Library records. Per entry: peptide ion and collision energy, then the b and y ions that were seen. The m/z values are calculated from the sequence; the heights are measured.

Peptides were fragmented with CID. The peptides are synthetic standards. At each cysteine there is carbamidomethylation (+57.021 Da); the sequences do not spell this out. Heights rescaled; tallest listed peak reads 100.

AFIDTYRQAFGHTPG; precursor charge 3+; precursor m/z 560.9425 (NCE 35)
173.092	8	y2
206.103	1	y4++
219.113	9	b2
274.140	1	y3
308.148	2	y6++
332.197	5	b3
343.666	1	y7++
411.199	1	y4
434.222	5	b7++
447.224	6	b4
468.220	9	y5
485.746	7	y9++
498.251	23	b8++
533.769	27	b9++
548.271	5	b5
567.278	1	y10++
607.304	6	b10++
615.289	11	y6
617.802	11	y11++
675.315	50	y12++
686.326	4	y7
704.344	2	b12++
711.335	2	b6
731.857	100	y13++
754.868	7	b13++
803.394	3	b14++
805.392	4	y14++
814.384	2	y8
867.436	1	b7
970.485	1	y9
995.495	1	b8
1066.532	1	b9
1234.596	1	y11

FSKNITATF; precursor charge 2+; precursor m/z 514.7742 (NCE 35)
166.086	30	y1
235.108	11	b2
239.126	1	b4++
267.134	77	y2
338.171	16	y3
363.203	5	b3
381.711	5	b7++
397.724	1	y7++
432.235	80	b8++
439.219	30	y4
441.240	3	y8++
477.246	3	b4
552.303	3	y5
590.330	60	b5
666.346	6	y6
691.377	42	b6
762.414	100	b7
794.441	27	y7
863.462	80	b8
881.473	8	y8

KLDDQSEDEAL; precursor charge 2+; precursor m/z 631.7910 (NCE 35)
203.139	6	y2
242.186	1	b2
332.182	1	y3
344.169	1	b6++
357.213	3	b3
447.209	4	y4
466.204	2	b8++
472.240	6	b4
530.725	30	b9++
566.244	100	b10++
576.251	2	y5
600.299	11	b5
663.283	6	y6
687.331	4	b6
791.342	2	y7
816.373	13	b7
906.369	1	y8
931.400	6	b8
1021.396	1	y9
1060.443	30	b9
1131.480	26	b10
1134.480	1	y10